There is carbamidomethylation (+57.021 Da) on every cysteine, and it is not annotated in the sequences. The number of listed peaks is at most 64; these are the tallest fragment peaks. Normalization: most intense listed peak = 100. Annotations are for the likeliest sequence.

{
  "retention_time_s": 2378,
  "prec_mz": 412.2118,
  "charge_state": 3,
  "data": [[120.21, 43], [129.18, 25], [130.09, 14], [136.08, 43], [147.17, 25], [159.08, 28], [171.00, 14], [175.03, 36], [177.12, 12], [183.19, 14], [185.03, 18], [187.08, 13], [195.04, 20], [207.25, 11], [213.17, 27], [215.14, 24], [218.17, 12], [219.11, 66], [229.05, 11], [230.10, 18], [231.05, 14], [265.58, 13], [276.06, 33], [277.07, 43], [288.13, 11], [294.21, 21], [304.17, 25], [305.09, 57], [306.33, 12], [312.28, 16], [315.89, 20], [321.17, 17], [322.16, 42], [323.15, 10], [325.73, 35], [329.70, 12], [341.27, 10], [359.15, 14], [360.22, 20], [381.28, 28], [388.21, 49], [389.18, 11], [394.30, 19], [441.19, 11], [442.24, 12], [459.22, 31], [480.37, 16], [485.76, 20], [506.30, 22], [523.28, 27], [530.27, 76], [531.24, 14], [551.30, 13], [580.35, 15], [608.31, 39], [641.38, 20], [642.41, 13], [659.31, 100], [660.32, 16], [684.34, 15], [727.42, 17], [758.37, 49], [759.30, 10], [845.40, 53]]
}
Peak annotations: 305.09 b(6) 2+; 388.21 b(4); 136.08 imm. Y; 120.21 imm. F; 608.31 b(6); 276.06 b(5) 2+ or y(2)-H2O; 381.28 y(3); 129.18 a(1) or y(1)-H2O; 147.17 y(1); 294.21 y(2); 480.37 y(4); 684.34 y(6); 551.30 b(5); 389.18 b(4) isotope
Ranking:
  RSSGYGFVSFK [very high, 99%]
Modified residues: none
Formula: C57H83N15O16
Calculated monoisotopic mass: 1233.6142 Da
Intensity explained: 26%
Measured neutral mass: 1233.614 Da

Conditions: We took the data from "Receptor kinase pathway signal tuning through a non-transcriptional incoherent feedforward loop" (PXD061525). Material from Arabidopsis thaliana was analysed. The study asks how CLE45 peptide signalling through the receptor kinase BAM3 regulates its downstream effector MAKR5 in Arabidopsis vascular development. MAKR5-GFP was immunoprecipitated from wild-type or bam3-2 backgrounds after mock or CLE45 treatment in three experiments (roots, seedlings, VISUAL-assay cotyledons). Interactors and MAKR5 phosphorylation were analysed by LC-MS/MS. Sample details: treatment: CLE45 peptide; material: roots; dose: 20 nM; time: 3 h treatment; extract: anti-GFP immunoprecipitate, gel lane 15-250 kDa. For digestion, trypsin was used. Tandem mass spectra were obtained on Orbitrap Fusion. Low-resolution MS/MS; allow 0.5 m/z on fragment masses.